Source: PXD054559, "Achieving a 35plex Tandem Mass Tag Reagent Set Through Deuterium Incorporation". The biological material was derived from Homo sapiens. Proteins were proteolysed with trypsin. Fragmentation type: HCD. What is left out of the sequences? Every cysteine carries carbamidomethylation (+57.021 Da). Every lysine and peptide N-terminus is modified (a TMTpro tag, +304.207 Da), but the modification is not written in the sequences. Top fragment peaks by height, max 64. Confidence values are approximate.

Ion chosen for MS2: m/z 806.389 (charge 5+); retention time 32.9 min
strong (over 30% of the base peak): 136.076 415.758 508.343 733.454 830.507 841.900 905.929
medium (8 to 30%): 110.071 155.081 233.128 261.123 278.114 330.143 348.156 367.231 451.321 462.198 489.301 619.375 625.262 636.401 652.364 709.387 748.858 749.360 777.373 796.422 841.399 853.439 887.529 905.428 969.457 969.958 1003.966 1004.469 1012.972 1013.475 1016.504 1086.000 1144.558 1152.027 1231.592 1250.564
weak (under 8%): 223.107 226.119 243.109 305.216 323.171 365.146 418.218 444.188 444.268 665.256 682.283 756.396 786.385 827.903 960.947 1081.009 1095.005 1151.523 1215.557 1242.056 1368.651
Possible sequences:
- PSYGSGYQSHQGQQQSYNQSPYSNYGPPQGK: almost certain
Mods: only the fixed ones; Explained intensity: 95%; Protein match: Interleukin enhancer-binding factor 3 (ILF3, Q12906); Location: 743-773; Observed mass: 4026.909 Da; Residues the ladder does not order: P1-S2, Y17-N18, P21-Y25
Assignments: 136.076: imm. Y; 415.758: y5++; 733.454: y4; 508.343: y2; 830.507: y5; 905.929: b14++ isotope; 841.900: b13++ isotope; 887.529: y6; 841.399: b13++; 1004.469: b16-NH3++; 969.958: b15++ isotope; 367.231: y4++; 905.428: b14++; 636.401: y3; 233.128: PY-CO internal; 969.457: b15++; 853.439: b6; 1013.475: b16++ isotope; 749.360: b11++ isotope; 1152.027: b18++ isotope; 1003.966: b16-H2O++; 451.321: y1; 489.301: b2; 748.858: b11++; 619.375: y3-NH3; 462.198: PYSN internal; 1012.972: b16++; 330.143: NQS internal; 652.364: b3; 1086.000: b17-NH3++; 1144.558: b8; 1016.504: b7; 261.123: PY internal; 777.373: b12++; 155.081: GP internal; 709.387: b4; 1231.592: b9; 796.422: b5; 348.156: SPY internal; 1250.564: b20-NH3++; 110.071: imm. H; 625.262: PYSNY internal; 278.114: YN internal; 756.396: y11++; 243.109: NQ internal; 226.119: PQ internal; 960.947: b15-NH3++; 682.283: PYSNYG internal; 1151.523: b18++; 444.268: y6++; 323.171: PPQ internal; 305.216: tag ion; 1368.651: b10; 1215.557: b19++; 365.146: SYN internal